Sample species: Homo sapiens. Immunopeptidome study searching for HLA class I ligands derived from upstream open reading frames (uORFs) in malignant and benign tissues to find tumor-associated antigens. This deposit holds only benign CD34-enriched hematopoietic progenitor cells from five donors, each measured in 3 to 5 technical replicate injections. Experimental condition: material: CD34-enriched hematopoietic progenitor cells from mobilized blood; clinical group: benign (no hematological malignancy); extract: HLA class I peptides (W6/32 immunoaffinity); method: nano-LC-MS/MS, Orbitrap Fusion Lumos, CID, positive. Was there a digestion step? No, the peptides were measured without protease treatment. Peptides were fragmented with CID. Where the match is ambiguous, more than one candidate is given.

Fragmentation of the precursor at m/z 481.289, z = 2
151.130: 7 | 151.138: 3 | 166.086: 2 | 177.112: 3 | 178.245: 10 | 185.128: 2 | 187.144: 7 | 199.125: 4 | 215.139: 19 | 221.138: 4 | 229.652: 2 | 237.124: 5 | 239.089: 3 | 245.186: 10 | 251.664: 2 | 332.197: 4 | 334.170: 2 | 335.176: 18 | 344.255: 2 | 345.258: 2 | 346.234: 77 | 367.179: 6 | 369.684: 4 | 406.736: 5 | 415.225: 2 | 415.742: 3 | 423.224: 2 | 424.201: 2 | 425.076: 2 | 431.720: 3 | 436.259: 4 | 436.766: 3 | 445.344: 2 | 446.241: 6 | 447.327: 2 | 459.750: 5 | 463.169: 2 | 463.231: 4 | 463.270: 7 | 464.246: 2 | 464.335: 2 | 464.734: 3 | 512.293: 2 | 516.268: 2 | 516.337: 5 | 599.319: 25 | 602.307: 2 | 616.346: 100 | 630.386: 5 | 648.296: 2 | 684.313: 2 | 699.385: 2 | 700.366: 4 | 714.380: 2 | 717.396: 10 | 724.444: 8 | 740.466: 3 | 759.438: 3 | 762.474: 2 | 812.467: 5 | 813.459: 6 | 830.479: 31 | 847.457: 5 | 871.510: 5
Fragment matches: 245.186 -> y2, 346.234 -> y3, 516.337 -> y5, 630.386 -> y6, 185.128 -> b2, 332.197 -> b3, 446.241 -> b4, 616.346 -> b6, 717.396 -> b7, 830.479 -> b8, 759.438 -> y7-H2O, 599.319 -> b6-NH3, 699.385 -> b7-H2O, 700.366 -> b7-NH3, 812.467 -> b8-H2O, 813.459 -> b8-NH3, 187.144 -> internal-LT-CO, 215.139 -> internal-LT
Candidates:
1. ALFNGLTLL, probability 85%
2. AIFNGLTLL, probability 10%
Mods: none; Theoretical neutral mass: 960.5644 Da; Explained intensity: 66%; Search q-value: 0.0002